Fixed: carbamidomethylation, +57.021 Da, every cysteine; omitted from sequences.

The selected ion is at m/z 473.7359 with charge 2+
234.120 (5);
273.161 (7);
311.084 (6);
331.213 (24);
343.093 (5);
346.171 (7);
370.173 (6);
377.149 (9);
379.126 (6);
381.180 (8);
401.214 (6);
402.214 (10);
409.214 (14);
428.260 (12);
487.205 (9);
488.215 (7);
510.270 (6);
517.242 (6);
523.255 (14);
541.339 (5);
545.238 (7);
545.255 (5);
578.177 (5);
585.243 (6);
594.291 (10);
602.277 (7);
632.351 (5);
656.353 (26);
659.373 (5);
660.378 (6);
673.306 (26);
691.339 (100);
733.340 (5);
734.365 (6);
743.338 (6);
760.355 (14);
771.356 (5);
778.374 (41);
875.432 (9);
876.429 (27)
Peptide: APSPANFDK
Assignment confidence: 99%
Next best: nothing close
Modifications: none
Formula: C42H63N11O14
Calculated mass: 945.4556 Da
Precursor error: +1.7 ppm
Protein: Pyruvate dehydrogenase E1 component subunit alpha (pdhA, Q57D10)
Protein's organism: Brucella abortus
Order not shown by the fragments: F7-K9
Peaks accounted for:
234.120 (5) none;
273.161 (7) none;
311.084 (6) none;
331.213 (24) none;
343.093 (5) none;
346.171 (7) y6^2;
370.173 (6) SPAN internal;
377.149 (9) NFD internal;
379.126 (6) none;
381.180 (8) y7-NH3^2;
401.214 (6) none;
402.214 (10) none;
409.214 (14) y3;
428.260 (12) none;
487.205 (9) none;
488.215 (7) none;
510.270 (6) none;
517.242 (6) none;
523.255 (14) y4;
541.339 (5) none;
545.238 (7) PANFD internal;
545.255 (5) none;
578.177 (5) none;
585.243 (6) none;
594.291 (10) y5;
602.277 (7) none;
632.351 (5) none;
656.353 (26) none;
659.373 (5) none;
660.378 (6) none;
673.306 (26) none;
691.339 (100) y6;
733.340 (5) none;
734.365 (6) none;
743.338 (6) none;
760.355 (14) y7-H2O;
771.356 (5) none;
778.374 (41) y7;
875.432 (9) y8;
876.429 (27) none

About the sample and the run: Species sampled: Brucella abortus. Experimental condition: material: cell lysate; extract: Strep-tag affinity pull-down of MpcA (MagStrep XT beads). Enzymatic digestion was performed using trypsin. Source instrument: timsTOF Pro.